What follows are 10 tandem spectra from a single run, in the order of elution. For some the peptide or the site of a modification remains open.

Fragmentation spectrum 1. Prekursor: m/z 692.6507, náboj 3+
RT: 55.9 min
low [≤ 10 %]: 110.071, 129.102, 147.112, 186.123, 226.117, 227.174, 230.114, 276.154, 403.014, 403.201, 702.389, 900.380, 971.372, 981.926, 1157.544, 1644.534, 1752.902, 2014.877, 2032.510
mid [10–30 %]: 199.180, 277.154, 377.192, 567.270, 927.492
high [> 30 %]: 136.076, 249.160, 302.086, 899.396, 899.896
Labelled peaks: 147.112 = y1, 276.154 = y2, 567.270 = y4, 899.396 = y15^2, 277.154 = b2, 899.896 = b15^2, 129.102 = y1-18, 249.160 = a2, 110.071 = imm H, 136.076 = imm Y
Likeliest peptide: LYSSDAC[Carbamidomethyl]HNQAFIYQEK selected as M+2
Est. probability: 80%
Lower-ranked matches: -

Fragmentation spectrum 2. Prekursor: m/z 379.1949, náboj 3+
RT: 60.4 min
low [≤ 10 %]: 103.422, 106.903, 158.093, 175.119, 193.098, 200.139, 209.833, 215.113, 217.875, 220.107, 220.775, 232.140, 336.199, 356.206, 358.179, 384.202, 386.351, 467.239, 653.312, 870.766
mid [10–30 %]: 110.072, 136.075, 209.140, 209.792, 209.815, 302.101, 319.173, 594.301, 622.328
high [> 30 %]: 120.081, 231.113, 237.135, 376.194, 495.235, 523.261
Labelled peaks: 175.119 = y1, 232.140 = y2, 319.173 = y3, 523.261 = y5, 622.328 = y6, 158.093 = y1-17, 215.113 = y2-17, 358.179 = b3-18, 495.235 = b4-18, 594.301 = b5-18, 209.140 = int VH-28, 237.135 = int VH, 384.202 = int FVH, 110.072 = imm H, 120.081 = imm F
Likeliest peptide: EFVHVFGSGR selected as M+1
Est. probability: 99%
Lower-ranked matches: -
Protein: tRNA pseudouridine synthase A (truA, A0A3Q8CJM2)
Protein's organism: Liquorilactobacillus hordei

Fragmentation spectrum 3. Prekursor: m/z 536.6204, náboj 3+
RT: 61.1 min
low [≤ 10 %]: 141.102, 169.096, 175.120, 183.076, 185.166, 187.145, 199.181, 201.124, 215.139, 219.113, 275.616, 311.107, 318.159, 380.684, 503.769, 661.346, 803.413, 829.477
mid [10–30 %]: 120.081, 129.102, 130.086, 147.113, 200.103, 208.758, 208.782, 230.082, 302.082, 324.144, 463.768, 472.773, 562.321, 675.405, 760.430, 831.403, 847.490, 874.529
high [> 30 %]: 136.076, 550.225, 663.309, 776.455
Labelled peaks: 147.113 = y1, 562.321 = y5, 675.405 = y6, 776.455 = y7, 847.490 = y8, 472.773 = y9^2, 550.225 = b4, 275.616 = b4^2, 663.309 = b5, 380.684 = b6^2, 831.403 = b7, 129.102 = y1-18, 130.086 = y1-17, 829.477 = y8-18, 463.768 = y9-18^2, 141.102 = int PA-28, 169.096 = int PA, 187.145 = int TL-28, 201.124 = int TV, 215.139 = int TL, 136.076 = imm Y
Likeliest peptide: YRDDLPATLNTTVK selected as M+1
Est. probability: 99%
Lower-ranked matches: -
Protein: Streptomycin biosynthesis protein StrF domain-containing protein (BSQ49_03985, A0A3S6QN82)
Protein's organism: Liquorilactobacillus hordei

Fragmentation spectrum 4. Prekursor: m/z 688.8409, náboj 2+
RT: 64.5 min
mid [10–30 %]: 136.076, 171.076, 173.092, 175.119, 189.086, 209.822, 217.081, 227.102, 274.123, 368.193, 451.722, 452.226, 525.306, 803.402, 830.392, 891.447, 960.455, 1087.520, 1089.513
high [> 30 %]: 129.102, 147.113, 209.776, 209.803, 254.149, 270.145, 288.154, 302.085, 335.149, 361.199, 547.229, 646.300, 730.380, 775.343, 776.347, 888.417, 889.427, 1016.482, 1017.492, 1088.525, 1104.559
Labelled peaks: 175.119 = y1, 335.149 = y2, 547.229 = y4, 646.300 = y5, 775.343 = y6, 888.417 = y7, 1016.482 = y9, 1087.520 = y10, 189.086 = b2, 288.154 = b3, 171.076 = b2-18, 270.145 = b3-18, 776.347 = y6 isotope, 889.427 = y7 isotope, 1017.492 = y9 isotope, 1088.525 = y10 isotope
Likeliest peptide: TSVAGALEVPDC[Carbamidomethyl]R selected as M+2
Est. probability: 99%
Lower-ranked matches: -
Protein: 2-keto-4-pentenoate hydratase (BSQ49_06885, A0A3S6QPL7)
Protein's organism: Liquorilactobacillus hordei

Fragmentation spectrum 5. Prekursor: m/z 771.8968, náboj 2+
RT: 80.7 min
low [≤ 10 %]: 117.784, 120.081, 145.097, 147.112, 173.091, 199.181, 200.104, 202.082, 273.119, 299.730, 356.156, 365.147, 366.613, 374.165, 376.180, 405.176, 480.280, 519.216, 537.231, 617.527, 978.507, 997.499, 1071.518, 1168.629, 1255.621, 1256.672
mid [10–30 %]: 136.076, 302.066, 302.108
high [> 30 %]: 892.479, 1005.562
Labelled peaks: 147.112 = y1, 480.280 = y4, 892.479 = y8, 1005.562 = y9, 1168.629 = y10, 173.091 = b2, 374.165 = b4, 537.231 = b5, 356.156 = b4-18, 519.216 = b5-18, 145.097 = a2, 202.082 = int NS, 273.119 = int ANS, 365.147 = int NSY, 136.076 = imm Y
Likeliest peptide: TANSYLPSEVYGLK selected as M+1
Est. probability: 90%
Lower-ranked matches: -

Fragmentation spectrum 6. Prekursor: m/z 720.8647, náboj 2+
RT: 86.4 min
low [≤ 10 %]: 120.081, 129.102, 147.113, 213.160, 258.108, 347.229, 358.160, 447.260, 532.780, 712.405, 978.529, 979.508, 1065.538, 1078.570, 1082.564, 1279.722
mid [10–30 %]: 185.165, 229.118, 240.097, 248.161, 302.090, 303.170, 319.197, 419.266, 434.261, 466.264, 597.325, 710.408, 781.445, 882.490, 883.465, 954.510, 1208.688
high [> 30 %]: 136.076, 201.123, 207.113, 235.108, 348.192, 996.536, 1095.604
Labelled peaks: 147.113 = y1, 248.161 = y2, 319.197 = y3, 466.264 = y4, 712.405 = y6, 883.465 = y8, 954.510 = y9, 1082.564 = y10, 229.118 = b2, 358.160 = b3, 129.102 = y1-18, 348.192 = y6-17^2, 1065.538 = y10-17, 532.780 = y10-18^2, 201.123 = a2, 120.081 = imm F
Likeliest peptide: DLEQAGNFVFATK selected as M+1
Est. probability: 99%
Lower-ranked matches: -
Protein: DNA topoisomerase 4 subunit A (parC, A0A3S6QUE2)
Protein's organism: Liquorilactobacillus hordei

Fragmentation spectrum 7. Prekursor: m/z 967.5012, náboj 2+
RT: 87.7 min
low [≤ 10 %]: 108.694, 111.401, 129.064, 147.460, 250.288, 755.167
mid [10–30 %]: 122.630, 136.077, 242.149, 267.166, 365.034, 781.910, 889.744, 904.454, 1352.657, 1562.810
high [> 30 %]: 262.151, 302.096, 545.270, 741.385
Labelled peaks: 262.151 = y2, 545.270 = y5, 741.385 = y7, 904.454 = y8, 129.064 = b2, 242.149 = b3, 136.077 = imm Y
Likeliest peptide: AGLEPLGYQVYPVPADSR selected as M+2
Est. probability: 90%
Lower-ranked matches: -
Protein: Nitrate reductase (BSQ49_08935, A0A3Q8CA81)
Protein's organism: Liquorilactobacillus hordei

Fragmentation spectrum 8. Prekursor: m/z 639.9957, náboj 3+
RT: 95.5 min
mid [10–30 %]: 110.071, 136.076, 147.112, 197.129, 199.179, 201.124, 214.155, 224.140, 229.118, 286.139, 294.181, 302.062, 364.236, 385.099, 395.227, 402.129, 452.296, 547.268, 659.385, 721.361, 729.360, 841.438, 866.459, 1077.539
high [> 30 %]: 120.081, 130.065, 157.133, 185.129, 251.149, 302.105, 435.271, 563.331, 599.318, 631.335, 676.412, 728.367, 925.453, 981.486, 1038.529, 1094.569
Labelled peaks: 147.112 = y1, 294.181 = y2, 395.227 = y3, 599.318 = y5, 728.367 = y6, 841.438 = y7, 251.149 = b2, 364.236 = b3, 435.271 = b4, 563.331 = b5, 676.412 = b6, 1077.539 = b10, 659.385 = b6-17, 157.133 = int LA-28, 185.129 = int LA, 201.124 = int LN[Deamidated]-28, 229.118 = int LN[Deamidated], 286.139 = int LN[Deamidated]G, 110.071 = imm H, 120.081 = imm F
Likeliest peptide: HLLAQLN[Deamidated]GNDIEGFTFK
Est. probability: 65%
Lower-ranked matches: HLLAQLNGN[Deamidated]DIEGFTFK - 25%
Protein: FAD-dependent oxidoreductase (BSQ49_11245, A0A3Q8CZB4)
Protein's organism: Liquorilactobacillus hordei

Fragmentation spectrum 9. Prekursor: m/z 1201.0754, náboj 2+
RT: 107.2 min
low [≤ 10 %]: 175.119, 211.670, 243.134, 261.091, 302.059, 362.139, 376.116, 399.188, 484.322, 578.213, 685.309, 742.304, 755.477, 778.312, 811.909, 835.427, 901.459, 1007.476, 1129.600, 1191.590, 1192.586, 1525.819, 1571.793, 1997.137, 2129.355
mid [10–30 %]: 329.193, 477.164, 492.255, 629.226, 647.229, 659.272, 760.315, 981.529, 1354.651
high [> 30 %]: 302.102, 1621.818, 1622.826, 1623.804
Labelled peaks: 175.119 = y1, 329.193 = y3, 492.255 = y4, 835.427 = y7, 1007.476 = y9, 1191.590 = y11, 1354.651 = y12, 1621.818 = y15, 477.164 = b4, 578.213 = b5, 647.229 = b6-18, 760.315 = b7-18, 243.134 = int IE, 261.091 = int ME, 362.139 = int MET, 376.116 = int DME, 1192.586 = y11 isotope, 1622.826 = y15 isotope
Likeliest peptide: TDMETSIPGIYAIGDTIEYPGR selected as M+2
Est. probability: 90%
Lower-ranked matches: -
Protein: Ferredoxin--NADP reductase (BSQ49_08185, A0A3Q8CM92)
Protein's organism: Liquorilactobacillus hordei

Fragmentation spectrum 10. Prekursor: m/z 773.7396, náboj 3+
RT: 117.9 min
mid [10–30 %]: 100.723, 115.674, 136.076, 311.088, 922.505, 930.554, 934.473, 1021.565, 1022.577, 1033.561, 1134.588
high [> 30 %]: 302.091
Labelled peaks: 934.473 = y9, 1134.588 = y11, 922.505 = b8, 1021.565 = b9, 136.076 = imm Y, 1022.577 = b9 isotope
Likeliest peptide: DRPLPETLVYTVGM[Oxidation]NVADIAK selected as M+1
Est. probability: 60%
Lower-ranked matches: -

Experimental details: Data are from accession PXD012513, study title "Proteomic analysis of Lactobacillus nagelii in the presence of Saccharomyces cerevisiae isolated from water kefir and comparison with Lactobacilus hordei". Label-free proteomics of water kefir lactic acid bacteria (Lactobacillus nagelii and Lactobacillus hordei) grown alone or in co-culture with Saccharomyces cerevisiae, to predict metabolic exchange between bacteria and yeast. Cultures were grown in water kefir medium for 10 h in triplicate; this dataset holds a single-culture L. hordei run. Sample details: organism: Liquorilactobacillus hordei; strain: TMW 1.1822; material: whole culture cells; treatment: none (single culture); time: 10 hour; medium: water kefir medium. The peptides come from proteins digested with trypsin. Measured on Q Exactive HF (HCD).